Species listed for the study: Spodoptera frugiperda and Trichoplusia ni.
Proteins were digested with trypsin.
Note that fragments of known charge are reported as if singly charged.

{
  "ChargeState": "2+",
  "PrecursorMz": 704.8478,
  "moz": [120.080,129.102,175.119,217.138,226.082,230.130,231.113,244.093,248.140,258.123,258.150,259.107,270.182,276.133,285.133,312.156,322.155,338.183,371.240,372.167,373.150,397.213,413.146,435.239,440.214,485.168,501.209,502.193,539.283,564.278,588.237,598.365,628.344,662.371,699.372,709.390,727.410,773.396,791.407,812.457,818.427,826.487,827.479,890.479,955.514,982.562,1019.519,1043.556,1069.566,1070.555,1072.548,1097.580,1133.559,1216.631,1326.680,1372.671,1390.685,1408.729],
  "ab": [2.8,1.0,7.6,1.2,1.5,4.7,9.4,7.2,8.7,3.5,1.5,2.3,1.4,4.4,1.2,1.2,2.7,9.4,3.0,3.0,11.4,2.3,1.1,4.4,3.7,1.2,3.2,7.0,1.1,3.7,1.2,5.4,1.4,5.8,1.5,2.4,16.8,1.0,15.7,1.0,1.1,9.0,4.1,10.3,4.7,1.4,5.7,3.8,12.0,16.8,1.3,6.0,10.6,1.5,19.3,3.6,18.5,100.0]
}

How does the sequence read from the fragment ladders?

Precursor m/z = 704.8478, charge = 2+, neutral mass = 1407.681 Da.

y ladder from the C-terminus, baseline water + proton = 19.018:
y1 175.119: +156.101 = R
y2 322.155: +147.036 = M(+15.99)
y3 435.239: +113.084 = L/I
y5 662.371: +227.132 = a mass that would fit A + R, or L/I + N, or Q + V
y6 791.407: +129.036 = E
y7 890.479: +99.072 = V
y8 1019.519: +129.040 = E
y9 1133.559: +114.040 = N
From the end of the y ladder to the whole peptide (MH+): 275.13 = a mass that would fit F + Q, or K + M(+15.99)

The steps fix <gap 275.13>NEVE<gap 227.132>LM(ox)R, where a mass stands for residues that they leave open. Each L may be isoleucine.

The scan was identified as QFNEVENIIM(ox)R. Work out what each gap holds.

Gap 275.13 -> QF (275.127)
Gap 227.132 -> NI (227.127)
Calculated mass 1407.682 Da; observed 1407.681 Da.

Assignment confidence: 99%
Fragment matches: 175.119 = y(1); 322.155 = y(2); 435.239 = y(3); 662.371 = y(5); 791.407 = y(6); 890.479 = y(7); 1019.519 = y(8); 1133.559 = y(9); 276.133 = b(2); 371.240 = y(3)-64; 598.365 = y(5)-64; 727.410 = y(6)-64; 773.396 = y(6)-18; 1069.566 = y(9)-64; 1216.631 = y(10)-64; 258.123 = b(2)-18; 259.107 = b(2)-17; 372.167 = b(3)-18; 373.150 = b(3)-17; 501.209 = b(4)-18; 502.193 = b(4)-17; 248.140 = a(2); 120.080 = imm. F